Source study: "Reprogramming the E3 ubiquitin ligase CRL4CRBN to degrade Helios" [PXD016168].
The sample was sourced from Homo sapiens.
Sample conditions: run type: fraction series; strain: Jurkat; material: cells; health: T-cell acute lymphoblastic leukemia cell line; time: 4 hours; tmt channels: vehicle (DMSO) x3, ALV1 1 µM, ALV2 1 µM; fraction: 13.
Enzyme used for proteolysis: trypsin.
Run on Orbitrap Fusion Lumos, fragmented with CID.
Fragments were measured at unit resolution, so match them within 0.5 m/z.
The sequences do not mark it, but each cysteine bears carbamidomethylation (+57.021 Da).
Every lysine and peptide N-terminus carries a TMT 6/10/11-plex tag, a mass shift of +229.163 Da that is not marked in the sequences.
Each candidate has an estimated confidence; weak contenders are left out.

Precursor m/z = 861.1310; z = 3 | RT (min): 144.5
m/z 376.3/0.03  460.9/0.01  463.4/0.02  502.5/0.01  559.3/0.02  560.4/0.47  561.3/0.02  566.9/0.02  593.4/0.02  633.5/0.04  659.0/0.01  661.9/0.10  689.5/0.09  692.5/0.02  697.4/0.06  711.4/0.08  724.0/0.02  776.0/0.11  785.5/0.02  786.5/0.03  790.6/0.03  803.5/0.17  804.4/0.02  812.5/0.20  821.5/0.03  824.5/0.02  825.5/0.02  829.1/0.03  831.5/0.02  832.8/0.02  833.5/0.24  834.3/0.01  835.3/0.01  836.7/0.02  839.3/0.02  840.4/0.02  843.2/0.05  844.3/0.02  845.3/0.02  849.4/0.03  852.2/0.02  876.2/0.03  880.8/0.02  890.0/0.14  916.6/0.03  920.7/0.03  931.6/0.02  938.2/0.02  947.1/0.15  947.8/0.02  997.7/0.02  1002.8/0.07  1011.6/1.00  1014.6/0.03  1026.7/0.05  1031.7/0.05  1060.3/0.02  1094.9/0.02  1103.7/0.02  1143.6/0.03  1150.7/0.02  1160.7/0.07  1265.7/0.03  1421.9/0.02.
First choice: LHIVEVTEDGVEDLNEPSK, high
Mods: only the fixed ones
Monoisotopic mass: 2580.3689 Da
Mass error: +0.9 ppm
Share of listed intensity explained: 75%
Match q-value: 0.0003
Protein: Eomesodermin homolog (EOMES, O95936)
Residues: 400-418
Protein's organism: Homo sapiens
Observed mass: 2580.371 Da
Residues the ladder does not order: L1-I3, T7-E8
What each peak is:
| m/z | ion |
|---|---|
| 376.3 | y1+ |
| 463.4 | y2+ |
| 560.4 | y3+ |
| 689.5 | y4+ |
| 803.5 | y5+ |
| 916.6 | y6+ |
| 1031.7 | y7+ |
| 1160.7 | y8+ |
| 593.4 | b3+ |
| 692.5 | b4+ |
| 821.5 | b5+ |
| 920.7 | b6+ |
| 1150.7 | b8+ |
| 1265.7 | b9+ |
| 633.5 | b9++ |
| 661.9 | b10++ |
| 1421.9 | b11+ |
| 711.4 | b11++ |
| 776.0 | b12++ |
| 833.5 | b13++ |
| 890.0 | b14++ |
| 947.1 | b15++ |
| 1011.6 | b16++ |
| 1103.7 | b18++ |
| 786.5 | y5-NH3+ |
| 1014.6 | y7-NH3+ |
| 1143.6 | y8-NH3+ |
| 561.3 | y3+ isotope |
| 804.4 | y5+ isotope |